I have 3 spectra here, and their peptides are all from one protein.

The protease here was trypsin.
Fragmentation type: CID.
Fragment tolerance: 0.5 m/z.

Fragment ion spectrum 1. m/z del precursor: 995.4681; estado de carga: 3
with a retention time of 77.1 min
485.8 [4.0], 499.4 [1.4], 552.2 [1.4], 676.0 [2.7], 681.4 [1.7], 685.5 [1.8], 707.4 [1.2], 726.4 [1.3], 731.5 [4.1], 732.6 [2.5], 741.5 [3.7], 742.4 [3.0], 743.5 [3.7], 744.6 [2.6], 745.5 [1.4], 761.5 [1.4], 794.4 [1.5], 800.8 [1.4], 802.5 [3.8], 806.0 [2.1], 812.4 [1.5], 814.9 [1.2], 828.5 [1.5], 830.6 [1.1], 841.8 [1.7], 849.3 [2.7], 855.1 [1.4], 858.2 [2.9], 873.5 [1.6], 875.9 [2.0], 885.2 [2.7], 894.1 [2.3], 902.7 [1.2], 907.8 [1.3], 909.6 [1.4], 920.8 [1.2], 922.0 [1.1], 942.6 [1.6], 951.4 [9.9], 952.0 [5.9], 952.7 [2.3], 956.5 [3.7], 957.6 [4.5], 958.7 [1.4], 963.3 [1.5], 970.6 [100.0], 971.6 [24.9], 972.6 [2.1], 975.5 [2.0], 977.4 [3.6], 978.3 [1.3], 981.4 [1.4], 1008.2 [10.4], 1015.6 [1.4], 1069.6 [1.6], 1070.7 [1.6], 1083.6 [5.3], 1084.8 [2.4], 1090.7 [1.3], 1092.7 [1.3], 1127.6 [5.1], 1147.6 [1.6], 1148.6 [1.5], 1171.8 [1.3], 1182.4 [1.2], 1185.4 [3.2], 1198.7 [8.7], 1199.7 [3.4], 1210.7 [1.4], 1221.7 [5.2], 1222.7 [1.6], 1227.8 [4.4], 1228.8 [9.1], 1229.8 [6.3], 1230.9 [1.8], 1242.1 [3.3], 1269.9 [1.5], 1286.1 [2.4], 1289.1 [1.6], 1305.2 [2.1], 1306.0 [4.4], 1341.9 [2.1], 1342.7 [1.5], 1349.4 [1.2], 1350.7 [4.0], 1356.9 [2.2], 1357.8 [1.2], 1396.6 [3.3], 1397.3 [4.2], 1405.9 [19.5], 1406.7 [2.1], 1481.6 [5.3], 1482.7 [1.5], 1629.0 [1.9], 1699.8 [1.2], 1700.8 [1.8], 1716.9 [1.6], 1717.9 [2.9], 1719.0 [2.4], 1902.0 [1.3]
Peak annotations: 731.5 is y6, 802.5 is y7, 970.6 is y9, 485.8 is y9^2, 1198.7 is y11, 1356.9 is y13, 1221.7 is b11, 1350.7 is b12, 676.0 is b12^2, 1481.6 is b13, 894.1 is b16^2, 951.4 is b17^2, 1008.2 is b18^2, 1127.6 is b21^2, 1405.9 is b26^2, 743.5 is y14-18^2, 806.0 is b14-18^2, 732.6 is y6+i, 971.6 is y9+i, 1199.7 is y11+i, 1222.7 is b11+i, 1357.8 is y13+i, 1482.7 is b13+i
First choice: EAEDAKDAYDLEMFSADIPAADIQSIR
Match confidence: 99%
Other possibilities: n/a

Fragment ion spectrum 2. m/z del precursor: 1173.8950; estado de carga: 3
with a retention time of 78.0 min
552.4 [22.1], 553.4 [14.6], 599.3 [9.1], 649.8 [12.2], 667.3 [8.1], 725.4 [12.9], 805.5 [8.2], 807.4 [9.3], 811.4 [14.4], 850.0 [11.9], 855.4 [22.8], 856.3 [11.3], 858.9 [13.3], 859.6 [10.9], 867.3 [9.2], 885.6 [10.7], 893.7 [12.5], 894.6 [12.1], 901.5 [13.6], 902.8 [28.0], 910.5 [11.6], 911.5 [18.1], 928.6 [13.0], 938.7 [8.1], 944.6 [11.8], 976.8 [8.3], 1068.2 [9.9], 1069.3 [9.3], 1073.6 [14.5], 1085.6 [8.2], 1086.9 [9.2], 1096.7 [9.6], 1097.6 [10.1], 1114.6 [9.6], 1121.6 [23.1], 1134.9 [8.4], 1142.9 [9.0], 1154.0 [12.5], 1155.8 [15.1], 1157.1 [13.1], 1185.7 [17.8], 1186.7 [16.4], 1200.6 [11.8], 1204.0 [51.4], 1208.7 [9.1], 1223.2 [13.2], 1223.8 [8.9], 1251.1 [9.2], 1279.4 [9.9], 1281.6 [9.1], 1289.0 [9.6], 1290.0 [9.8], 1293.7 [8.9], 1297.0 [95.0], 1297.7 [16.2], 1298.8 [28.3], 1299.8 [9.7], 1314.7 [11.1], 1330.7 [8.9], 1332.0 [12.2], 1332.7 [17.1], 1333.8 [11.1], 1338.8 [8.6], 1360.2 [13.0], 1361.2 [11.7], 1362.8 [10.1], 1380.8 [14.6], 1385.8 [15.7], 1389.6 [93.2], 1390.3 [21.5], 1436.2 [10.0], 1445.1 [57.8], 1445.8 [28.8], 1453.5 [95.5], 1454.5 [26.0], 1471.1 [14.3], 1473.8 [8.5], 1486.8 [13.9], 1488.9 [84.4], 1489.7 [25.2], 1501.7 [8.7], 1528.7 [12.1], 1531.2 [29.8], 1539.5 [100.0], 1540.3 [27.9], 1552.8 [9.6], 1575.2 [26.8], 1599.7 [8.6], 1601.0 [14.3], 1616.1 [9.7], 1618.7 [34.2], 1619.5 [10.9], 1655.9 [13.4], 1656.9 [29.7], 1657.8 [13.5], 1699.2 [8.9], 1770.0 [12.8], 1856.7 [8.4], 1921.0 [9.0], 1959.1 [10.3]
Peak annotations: 552.4 is y5, 667.3 is y6, 855.4 is y8, 1298.8 is y12, 1385.8 is y13, 1486.8 is y14, 1599.7 is y15, 1770.0 is y17, 885.6 is y17^2, 1086.9 is y21^2, 1204.0 is y23^2, 1297.0 is y24^2, 1389.6 is y26^2, 1453.5 is y27^2, 1488.9 is y28^2, 1539.5 is y29^2, 928.6 is b10, 1114.6 is b11, 1921.0 is b19, 1068.2 is b21^2, 1281.6 is y12-17, 725.4 is b8-18, 910.5 is b10-18, 1097.6 is b11-17, 1330.7 is b13-18, 911.5 is b18^2 or b10-17, 1185.7 is y11 or b12, 1618.7 is b32^2 or y31^2, 856.3 is y8+i, 1299.8 is y12+i
First choice: VGQSATAQNAWAYSDLSAVLTSITNDSTDPNGHK
Match confidence: 99%
Other possibilities: n/a

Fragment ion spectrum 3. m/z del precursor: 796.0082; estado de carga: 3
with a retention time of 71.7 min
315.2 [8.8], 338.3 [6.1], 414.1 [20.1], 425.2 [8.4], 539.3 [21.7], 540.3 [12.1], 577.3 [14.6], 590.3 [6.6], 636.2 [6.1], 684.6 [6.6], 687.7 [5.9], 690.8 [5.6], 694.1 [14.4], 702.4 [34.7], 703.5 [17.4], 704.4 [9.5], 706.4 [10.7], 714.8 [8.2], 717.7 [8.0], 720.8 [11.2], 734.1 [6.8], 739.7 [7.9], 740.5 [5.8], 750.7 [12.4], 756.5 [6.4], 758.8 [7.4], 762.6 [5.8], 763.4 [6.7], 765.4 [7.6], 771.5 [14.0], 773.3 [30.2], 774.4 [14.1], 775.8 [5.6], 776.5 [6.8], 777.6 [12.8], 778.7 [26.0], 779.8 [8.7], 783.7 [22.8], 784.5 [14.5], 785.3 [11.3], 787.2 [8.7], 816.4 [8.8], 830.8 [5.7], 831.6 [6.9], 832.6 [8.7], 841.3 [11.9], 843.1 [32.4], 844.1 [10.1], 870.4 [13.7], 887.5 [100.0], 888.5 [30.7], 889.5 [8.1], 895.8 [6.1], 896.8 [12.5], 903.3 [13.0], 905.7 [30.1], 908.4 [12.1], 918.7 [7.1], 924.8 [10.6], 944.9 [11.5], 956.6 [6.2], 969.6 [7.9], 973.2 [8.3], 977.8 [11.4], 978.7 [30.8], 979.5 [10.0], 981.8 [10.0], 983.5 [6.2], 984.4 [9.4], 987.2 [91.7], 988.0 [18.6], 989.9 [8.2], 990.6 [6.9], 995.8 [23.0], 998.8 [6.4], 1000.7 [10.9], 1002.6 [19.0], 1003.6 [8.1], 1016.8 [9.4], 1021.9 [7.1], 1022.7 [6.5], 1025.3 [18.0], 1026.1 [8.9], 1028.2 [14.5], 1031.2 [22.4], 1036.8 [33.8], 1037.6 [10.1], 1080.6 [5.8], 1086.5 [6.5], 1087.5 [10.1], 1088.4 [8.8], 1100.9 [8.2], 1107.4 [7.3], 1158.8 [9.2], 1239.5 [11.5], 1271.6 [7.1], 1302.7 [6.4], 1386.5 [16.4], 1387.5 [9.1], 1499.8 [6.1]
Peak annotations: 338.3 is y2, 425.2 is y3, 539.3 is y4, 702.4 is y5, 773.3 is y6, 887.5 is y7, 1000.7 is y8, 783.7 is y13^2, 841.3 is y14^2, 905.7 is y15^2, 987.2 is y16^2, 1036.8 is y17^2, 1100.9 is y18^2, 315.2 is b3, 414.1 is b4, 577.3 is b5, 706.4 is b6, 908.4 is b8, 1239.5 is b11, 1386.5 is b12, 694.1 is b12^2, 1499.8 is b13, 750.7 is b13^2, 843.1 is b15^2, 924.8 is b16^2, 981.8 is b17^2, 1025.3 is b18^2, 870.4 is y7-17, 983.5 is y8-17, 703.5 is y5+i, 774.4 is y6+i, 888.5 is y7+i, 1387.5 is b12+i
First choice: DAQVYEDSSEDFINAYNSYR
Match confidence: 99%
Other possibilities: n/a

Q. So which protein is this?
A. Multidrug efflux pump subunit AcrA (Membrane-fusion protein) (SAMN02745229_00488, A0A1M5T5S8, Butyrivibrio fibrisolvens).

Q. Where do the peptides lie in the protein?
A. EAEDAKDAYDLEMFSADIPAADIQSIR (230-256), DAQVYEDSSEDFINAYNSYR (361-380), VGQSATAQNAWAYSDLSAVLTSITNDSTDPNGHK (532-565).

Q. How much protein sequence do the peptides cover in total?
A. 81 of 674 amino acid residues (12%).